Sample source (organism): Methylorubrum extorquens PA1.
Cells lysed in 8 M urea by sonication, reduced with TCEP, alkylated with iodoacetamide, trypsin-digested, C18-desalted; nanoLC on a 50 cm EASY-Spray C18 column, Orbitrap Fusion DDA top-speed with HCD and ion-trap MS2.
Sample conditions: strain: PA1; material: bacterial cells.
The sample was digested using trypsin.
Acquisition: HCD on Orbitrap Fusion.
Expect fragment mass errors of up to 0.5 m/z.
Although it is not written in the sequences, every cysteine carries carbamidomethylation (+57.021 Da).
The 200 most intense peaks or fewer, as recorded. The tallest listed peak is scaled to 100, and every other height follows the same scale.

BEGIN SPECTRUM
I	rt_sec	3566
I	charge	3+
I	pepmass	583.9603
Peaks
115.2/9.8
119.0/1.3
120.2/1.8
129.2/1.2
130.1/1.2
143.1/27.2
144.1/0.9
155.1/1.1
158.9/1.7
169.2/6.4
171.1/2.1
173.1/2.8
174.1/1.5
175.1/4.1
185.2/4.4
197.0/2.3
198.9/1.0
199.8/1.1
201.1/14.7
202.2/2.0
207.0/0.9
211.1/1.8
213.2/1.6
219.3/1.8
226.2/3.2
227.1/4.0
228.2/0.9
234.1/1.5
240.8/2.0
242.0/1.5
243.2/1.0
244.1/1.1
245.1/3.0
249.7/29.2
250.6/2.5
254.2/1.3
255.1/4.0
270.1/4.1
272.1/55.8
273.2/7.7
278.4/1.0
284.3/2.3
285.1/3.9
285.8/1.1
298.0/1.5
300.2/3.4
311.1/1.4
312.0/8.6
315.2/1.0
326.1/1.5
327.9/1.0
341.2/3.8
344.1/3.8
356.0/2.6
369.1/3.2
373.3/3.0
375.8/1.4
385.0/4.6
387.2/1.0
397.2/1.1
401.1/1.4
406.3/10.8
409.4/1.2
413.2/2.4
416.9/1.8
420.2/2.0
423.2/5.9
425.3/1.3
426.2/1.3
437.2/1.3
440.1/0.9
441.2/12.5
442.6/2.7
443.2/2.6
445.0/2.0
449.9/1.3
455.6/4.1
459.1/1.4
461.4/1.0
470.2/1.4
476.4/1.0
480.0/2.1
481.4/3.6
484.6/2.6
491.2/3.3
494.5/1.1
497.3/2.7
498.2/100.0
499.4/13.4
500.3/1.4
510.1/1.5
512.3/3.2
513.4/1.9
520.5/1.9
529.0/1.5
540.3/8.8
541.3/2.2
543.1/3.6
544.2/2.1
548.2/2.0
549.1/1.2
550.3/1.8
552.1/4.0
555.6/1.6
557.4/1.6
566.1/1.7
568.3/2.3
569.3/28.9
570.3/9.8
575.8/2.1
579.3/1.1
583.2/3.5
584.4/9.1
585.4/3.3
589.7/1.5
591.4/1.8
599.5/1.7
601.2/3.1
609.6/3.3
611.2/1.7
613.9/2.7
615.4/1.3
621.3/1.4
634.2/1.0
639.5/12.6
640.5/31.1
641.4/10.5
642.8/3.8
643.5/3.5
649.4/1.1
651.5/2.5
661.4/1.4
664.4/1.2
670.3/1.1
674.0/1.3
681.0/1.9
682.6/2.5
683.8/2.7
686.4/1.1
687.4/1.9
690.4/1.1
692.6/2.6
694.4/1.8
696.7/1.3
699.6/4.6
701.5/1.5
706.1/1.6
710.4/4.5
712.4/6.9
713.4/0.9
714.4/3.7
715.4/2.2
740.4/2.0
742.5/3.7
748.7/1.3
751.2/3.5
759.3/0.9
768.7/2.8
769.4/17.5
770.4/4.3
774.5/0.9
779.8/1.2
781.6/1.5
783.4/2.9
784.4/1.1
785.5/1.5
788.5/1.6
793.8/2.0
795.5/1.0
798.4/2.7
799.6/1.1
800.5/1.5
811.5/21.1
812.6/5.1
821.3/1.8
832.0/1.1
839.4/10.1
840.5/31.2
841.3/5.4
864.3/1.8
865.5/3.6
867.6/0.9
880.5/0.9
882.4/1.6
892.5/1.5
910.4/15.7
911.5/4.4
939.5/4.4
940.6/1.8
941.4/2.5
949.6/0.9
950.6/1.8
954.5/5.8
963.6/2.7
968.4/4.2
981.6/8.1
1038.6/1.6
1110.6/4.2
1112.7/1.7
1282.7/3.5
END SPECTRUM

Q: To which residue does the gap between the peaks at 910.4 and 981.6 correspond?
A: The step is 71.2; alanine (A) has residue mass 71.0 and matches it.

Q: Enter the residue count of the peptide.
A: It has 17 residues.

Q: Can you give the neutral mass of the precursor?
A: Using (m/z − 1.00728) × 3, the mass is 1748.859 Da.

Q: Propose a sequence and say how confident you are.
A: AAEPVDEVVAEAAPEPR
Certainty: confident
Could also be: none in contention

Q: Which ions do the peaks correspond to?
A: 175.1 = y1, 201.1 = y3(2+), 498.2 = y4, 249.7 = y4(2+), 569.3 = y5, 640.5 = y6, 769.4 = y7, 840.5 = y8, 939.5 = y9, 1282.7 = y12, 143.1 = b2, 369.1 = b4, 712.4 = b7, 811.5 = b8, 406.3 = b8(2+), 910.4 = b9, 981.6 = b10, 1110.6 = b11, 115.2 = a2, 272.1 = y2 or b3, 499.4 = y4 13C, 570.3 = y5 13C, 641.4 = y6 13C, 713.4 = b7 13C, 770.4 = y7 13C, 812.6 = b8 13C, 841.3 = y8 13C, 911.5 = b9 13C, 940.6 = y9 13C

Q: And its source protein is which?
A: Transcriptional regulator, Ros/MucR family (TK0001_0853, A0A1P8QNA9), residues 143 to 159; it is shared, with other genes numbering 1.

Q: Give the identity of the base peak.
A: The annotation at m/z 498.2 is y4, which stands for the last 4 residues (PEPR), charge 1+.